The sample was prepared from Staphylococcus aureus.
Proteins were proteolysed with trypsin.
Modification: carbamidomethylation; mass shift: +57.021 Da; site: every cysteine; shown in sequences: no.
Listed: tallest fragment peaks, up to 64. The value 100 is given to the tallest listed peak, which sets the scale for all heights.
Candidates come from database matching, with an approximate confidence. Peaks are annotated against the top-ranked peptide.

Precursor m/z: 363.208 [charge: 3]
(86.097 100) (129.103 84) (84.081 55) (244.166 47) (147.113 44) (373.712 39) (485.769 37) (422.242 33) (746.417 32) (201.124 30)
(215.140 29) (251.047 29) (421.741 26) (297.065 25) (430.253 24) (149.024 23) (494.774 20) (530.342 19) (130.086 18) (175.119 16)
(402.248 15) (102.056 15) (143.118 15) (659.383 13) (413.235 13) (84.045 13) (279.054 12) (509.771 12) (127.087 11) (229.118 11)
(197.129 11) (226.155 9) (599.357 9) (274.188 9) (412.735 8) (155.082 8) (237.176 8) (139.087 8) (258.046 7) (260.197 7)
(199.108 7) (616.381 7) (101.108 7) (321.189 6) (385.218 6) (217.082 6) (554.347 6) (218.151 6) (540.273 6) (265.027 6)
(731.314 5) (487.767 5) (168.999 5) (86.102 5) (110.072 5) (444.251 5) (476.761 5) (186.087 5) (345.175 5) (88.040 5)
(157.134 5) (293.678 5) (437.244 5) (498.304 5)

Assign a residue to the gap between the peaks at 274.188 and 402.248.
Gap 128.060: glutamine (Q), residue mass 128.059.

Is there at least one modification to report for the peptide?
No, nothing to report.

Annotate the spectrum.
y1 +R 175.119, y2 +V 274.188, y3 +Q 402.248, y4 +K 530.342, y5 +E 659.383, y6 +S 746.417, y6++ 373.712, y7++ +L 430.253, y8++ +E 494.774, b2 +VE 229.118, y3-NH3 385.218, y5-H2O++ 321.189, y7-NH3++ 421.741, y8-H2O++ 485.769, b5-H2O 540.273, a2 201.124, internal SEK 345.175, Imm-E-H2O 84.045, Imm-K-NH3 84.081, Imm-L/I 86.097, Imm-K 101.108, Imm-E 102.056

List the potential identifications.
  VELSEKQVR - 0.99

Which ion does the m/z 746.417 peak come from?
Identity of m/z 746.417: y6 - the last 6 residues (SEKQVR), charge 1+.